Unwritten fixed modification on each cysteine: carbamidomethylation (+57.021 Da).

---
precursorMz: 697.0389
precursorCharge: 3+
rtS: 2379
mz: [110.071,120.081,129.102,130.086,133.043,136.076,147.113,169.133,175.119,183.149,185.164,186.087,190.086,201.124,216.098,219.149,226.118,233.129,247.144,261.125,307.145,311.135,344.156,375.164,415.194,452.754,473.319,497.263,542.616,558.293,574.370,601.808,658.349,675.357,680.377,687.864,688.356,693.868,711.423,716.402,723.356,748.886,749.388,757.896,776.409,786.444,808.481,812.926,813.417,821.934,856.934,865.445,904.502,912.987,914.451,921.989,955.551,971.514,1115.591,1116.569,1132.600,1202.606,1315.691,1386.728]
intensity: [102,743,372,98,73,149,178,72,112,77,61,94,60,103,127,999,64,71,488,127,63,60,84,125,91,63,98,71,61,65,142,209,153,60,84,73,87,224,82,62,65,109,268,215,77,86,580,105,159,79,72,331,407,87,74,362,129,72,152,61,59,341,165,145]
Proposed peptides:
#1 FVLSQQALSCFPHTRLGK (prob. 0.99)
Elemental formula: C94H149N27O25S | Precursor error: +0.5 ppm | Bonds covered: 15 of 17 | Residues whose order the peaks leave open: R15-G17
Annotated peaks: 110.07 imm. H, 120.08 imm. F, 129.10 y(1)-H2O, 130.09 y(1)-NH3, 133.04 imm. C(cam), 147.11 y(1), 201.12 LS internal, 216.10 SQ internal, 219.15 a(2), 247.14 b(2), 344.16 SQQ internal, 415.19 SQQA internal, 473.32 y(4), 558.29 y(9) 2+, 574.37 y(5), 601.81 y(10) 2+, 658.35 y(11) 2+, 693.87 y(12) 2+, 711.42 y(6), 748.89 y(13)-H2O 2+, 749.39 y(13)-NH3 2+, 757.90 y(13) 2+, 808.48 y(7), 812.93 y(14)-H2O 2+, 813.42 y(14)-NH3 2+, 821.93 y(14) 2+, 856.93 y(15)-NH3 2+, 865.45 y(15) 2+, 912.99 y(16)-H2O 2+, 921.99 y(16) 2+, 955.55 y(8), 971.51 y(17) 2+, 1115.59 y(9), 1202.61 y(10), 1315.69 y(11), 1386.73 y(12)

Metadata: Sample conditions: run type: standard. Dissociation method: HCD. Material: synthetic peptides.